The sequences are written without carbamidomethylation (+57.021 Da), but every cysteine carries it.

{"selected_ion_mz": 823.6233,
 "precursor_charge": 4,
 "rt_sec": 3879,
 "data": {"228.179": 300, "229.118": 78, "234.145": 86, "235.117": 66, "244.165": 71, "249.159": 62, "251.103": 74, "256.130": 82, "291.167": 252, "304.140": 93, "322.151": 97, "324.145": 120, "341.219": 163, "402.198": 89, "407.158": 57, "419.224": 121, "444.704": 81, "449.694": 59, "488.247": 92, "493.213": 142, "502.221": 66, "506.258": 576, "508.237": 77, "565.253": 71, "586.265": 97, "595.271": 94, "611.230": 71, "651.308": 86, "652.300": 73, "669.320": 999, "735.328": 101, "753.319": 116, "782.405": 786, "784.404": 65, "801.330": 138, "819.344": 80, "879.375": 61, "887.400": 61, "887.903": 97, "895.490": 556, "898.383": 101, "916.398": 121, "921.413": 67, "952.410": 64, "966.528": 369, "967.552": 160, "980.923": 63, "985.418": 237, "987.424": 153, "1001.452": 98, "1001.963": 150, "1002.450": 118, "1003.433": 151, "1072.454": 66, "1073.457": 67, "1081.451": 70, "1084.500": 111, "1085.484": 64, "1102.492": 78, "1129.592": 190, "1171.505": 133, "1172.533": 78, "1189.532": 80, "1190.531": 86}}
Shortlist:
- SPHWGSTYSVSVVETDYDQYALLYSQGSK plus an aluminium ion in place of three protons (+23.958 Da), site not determined | 90%
Protein's organism: Homo sapiens
Labelled peaks:
mz,ion
234.15,y2 +SK
291.17,y3 +G
419.22,y4 +Q
506.26,y5 +S
669.32,y6 +Y
782.41,y7 +L
895.49,y8 +L
966.53,y9 +A
1129.59,y10 +Y
1002.45,y17(2+)
322.15,b3 +SPH
508.24,b4 +W
565.25,b5 +G
916.40,b8 +STY
1003.43,b9 +S
502.22,b9(2+)
1102.49,b10 +V
1189.53,b11 +S
595.27,b11(2+)
402.20,y4-NH3
488.25,y5-H2O
651.31,y6-H2O
652.30,y6-NH3
304.14,b3-H2O
735.33,b7-H2O
898.38,b8-H2O
449.69,b8-H2O(2+)
985.42,b9-H2O
493.21,b9-H2O(2+)
1084.50,b10-H2O
1171.51,b11-H2O
586.27,b11-H2O(2+)
235.12,internal PH
251.10,internal YS
324.15,internal HW
407.16,internal YDQ
1190.53,b11 iso1

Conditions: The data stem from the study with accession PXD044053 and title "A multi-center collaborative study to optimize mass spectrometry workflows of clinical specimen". Species: Homo sapiens. The digest was prepared with trypsin. The experiment used HCD for fragmentation.